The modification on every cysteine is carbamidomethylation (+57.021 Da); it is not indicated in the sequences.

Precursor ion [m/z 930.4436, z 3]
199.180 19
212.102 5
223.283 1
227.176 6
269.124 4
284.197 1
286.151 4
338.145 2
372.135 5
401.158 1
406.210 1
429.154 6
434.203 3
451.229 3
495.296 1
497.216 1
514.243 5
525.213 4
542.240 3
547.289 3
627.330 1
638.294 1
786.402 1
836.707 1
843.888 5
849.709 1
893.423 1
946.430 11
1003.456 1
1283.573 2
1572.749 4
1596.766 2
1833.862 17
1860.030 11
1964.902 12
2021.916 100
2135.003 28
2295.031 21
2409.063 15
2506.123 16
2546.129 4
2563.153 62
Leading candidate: IIGPNCIGMFNGANRLDCAFQGHAR
P(correct): 99%
Formula: C118H185N39O34S3
Explained intensity: 87%
Bonds covered: 12 of 24
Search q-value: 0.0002
Order taken from the database: G12-D17, A19-R25
Annotation: 199.18 a2; 212.10 internal PN; 227.18 b2; 269.12 internal GPN; 284.20 b3; 372.14 internal PNC; 429.15 internal GPNC; 495.30 b5; 542.24 internal PNCIG; 638.29 b6-NH3; 786.40 y7; 843.89 y15++; 946.43 y8; 1572.75 y14; 1833.86 y16; 1964.90 y17; 2021.92 y18; 2135.00 y19; 2295.03 y20; 2409.06 y21; 2506.12 y22; 2546.13 y23-NH3; 2563.15 y23

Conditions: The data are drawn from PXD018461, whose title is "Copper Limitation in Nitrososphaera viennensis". This one is from Nitrososphaera viennensis EN76. Conditions of this sample: strain: EN76; material: cells; treatment: copper limitation (TETA chelator); time: 13 days; extract: TRIzol protein extract. Protease: trypsin. What were the spectra measured on? Q Exactive Plus. The peak lists were processed by MaxQuant, which moves fragments of known charge to their 1+ m/z.